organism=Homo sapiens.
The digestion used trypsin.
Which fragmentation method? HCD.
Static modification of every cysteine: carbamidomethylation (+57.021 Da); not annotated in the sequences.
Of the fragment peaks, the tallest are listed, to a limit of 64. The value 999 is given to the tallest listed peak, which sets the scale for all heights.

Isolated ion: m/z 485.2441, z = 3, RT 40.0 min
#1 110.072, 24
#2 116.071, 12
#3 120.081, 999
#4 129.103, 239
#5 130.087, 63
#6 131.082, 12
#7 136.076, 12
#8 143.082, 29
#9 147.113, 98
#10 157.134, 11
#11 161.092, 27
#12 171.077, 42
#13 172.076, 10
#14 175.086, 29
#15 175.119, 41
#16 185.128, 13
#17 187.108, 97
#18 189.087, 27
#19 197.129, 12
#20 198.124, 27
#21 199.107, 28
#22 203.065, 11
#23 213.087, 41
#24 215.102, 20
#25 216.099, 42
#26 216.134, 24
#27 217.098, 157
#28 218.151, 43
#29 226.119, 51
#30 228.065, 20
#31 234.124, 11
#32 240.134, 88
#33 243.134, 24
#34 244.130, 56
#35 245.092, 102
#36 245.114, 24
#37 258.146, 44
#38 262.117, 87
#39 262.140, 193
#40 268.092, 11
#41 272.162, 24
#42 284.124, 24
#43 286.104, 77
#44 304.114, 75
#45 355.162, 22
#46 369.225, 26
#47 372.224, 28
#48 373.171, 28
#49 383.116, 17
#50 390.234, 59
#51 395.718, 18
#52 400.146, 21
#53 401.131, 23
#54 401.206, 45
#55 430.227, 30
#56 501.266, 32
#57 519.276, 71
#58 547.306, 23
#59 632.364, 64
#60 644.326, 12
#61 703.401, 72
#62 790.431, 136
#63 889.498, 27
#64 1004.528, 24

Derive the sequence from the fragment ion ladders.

With m/z 485.2441 and charge 3+, the precursor has a neutral mass of 1452.710 Da.

With water plus a proton (19.018) as the starting point, the y ladder from the C-terminus reads:
y1 147.113: +128.095 = K
y2 262.140: +115.027 = a mass that would fit D
y3 390.234: +128.094 = K
y4 519.276: +129.042 = E
y5 632.364: +113.088 = L/I
y6 703.401: +71.037 = A
y7 790.431: +87.030 = S
y8 889.498: +99.067 = V
y9 1004.528: +115.030 = D
Delta mass, final y ion to intact peptide (MH+): 449.19 = a gap, not read here

What the steps support is [449.19 Da]DVSALEK[115.027 Da]K; they leave the rest open. Each L may be isoleucine.

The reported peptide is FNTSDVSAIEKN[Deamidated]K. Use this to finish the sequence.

FNTS weighs 449.191, for the gap of 449.19.
N[Deamidated] weighs 115.027, for the gap of 115.027.
Total: 1452.710 Da calculated, 1452.710 Da from the precursor.

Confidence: 99%
Annotation:
- immonium F, 120.081
- y1-H2O, 129.103
- y1-NH3, 130.087
- y1, 147.113
- internal AI-CO, 157.134
- internal TS-CO, 161.092
- internal TS-H2O, 171.077
- internal AI, 185.128
- y3-NH3++, 187.108
- internal TS, 189.087
- internal SD, 203.065
- internal DV, 215.102
- internal NT, 216.099
- a2, 234.124
- internal EK-H2O, 240.134
- internal IE, 243.134
- y2-H2O, 244.130
- b2-NH3, 245.092
- y2-NH3, 245.114
- internal EK, 258.146
- b2, 262.117
- y2, 262.140
- internal SAI, 272.162
- internal TSD-H2O, 286.104
- internal TSD, 304.114
- internal EKN[Deamidated]-H2O, 355.162
- y3-H2O, 372.224
- internal EKN[Deamidated], 373.171
- y3, 390.234
- y7++, 395.718
- internal SAIE, 401.206
- y4-H2O, 501.266
- y4, 519.276
- y5, 632.364
- y6, 703.401
- y7, 790.431
- y8, 889.498
- y9, 1004.528